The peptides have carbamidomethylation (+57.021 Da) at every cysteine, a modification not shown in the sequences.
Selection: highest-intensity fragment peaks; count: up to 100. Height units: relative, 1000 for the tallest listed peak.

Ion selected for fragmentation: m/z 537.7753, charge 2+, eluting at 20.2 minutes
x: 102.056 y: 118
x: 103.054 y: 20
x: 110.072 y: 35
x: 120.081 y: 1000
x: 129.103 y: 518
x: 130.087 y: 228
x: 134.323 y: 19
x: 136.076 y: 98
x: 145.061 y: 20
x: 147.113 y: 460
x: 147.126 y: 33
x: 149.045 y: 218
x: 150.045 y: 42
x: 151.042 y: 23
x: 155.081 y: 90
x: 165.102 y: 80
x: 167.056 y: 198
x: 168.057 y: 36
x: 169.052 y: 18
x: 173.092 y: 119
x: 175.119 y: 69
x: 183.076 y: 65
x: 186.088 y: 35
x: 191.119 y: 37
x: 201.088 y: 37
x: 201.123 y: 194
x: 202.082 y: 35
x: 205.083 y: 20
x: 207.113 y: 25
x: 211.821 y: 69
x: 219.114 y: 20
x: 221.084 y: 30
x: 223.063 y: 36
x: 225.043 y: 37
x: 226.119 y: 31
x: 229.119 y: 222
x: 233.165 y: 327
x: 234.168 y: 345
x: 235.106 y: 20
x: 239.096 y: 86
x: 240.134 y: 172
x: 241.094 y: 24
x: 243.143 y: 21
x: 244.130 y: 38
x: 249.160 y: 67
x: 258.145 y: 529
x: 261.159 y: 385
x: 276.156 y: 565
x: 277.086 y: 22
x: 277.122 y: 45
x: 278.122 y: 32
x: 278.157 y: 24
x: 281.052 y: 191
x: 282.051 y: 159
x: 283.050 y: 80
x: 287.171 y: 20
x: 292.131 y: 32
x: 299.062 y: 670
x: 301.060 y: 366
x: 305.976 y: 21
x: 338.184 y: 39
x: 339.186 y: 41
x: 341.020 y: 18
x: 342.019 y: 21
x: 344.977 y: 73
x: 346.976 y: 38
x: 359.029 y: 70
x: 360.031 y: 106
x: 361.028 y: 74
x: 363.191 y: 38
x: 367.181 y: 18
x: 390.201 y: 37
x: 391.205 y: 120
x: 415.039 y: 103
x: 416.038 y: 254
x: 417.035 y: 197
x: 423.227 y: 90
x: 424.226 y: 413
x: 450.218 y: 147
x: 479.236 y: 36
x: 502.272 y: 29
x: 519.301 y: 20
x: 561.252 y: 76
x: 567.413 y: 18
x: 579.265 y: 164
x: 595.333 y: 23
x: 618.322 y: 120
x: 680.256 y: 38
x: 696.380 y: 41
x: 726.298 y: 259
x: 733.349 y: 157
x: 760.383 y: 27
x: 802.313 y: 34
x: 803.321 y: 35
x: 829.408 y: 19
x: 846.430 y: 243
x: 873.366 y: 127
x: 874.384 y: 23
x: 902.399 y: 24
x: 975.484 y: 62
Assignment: VELDDRAEK
Probability correct: 0.98
PTMs: none; Elemental formula: C44H75N13O18; Precursor mass error: +0.7 ppm; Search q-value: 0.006; From protein: Threonine--tRNA ligase (thrS, Q189B8); Protein positions: 567-575
Marked peaks: 102.056 imm(E); 129.103 y(1)-H2O; 130.087 y(1)-NH3; 147.113 y(1); 201.123 a(2); 229.119 b(2); 243.143 y(4)-H2O^2+; 258.145 y(2)-H2O; 276.156 y(2); 367.181 y(6)^2+; 479.236 y(8)-H2O^2+; 618.322 y(5); 733.349 y(6); 829.408 y(7)-NH3; 846.430 y(7); 975.484 y(8)

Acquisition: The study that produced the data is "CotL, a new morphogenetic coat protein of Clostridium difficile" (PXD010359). The sample material stems from Clostridioides difficile 630. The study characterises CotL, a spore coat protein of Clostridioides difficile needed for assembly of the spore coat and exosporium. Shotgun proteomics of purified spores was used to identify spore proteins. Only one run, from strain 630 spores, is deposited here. Sample details: strain: 630; material: spores; extract: total spore proteins, urea 8 M. The protease used was trypsin. Instrument: Q Exactive HF, HCD.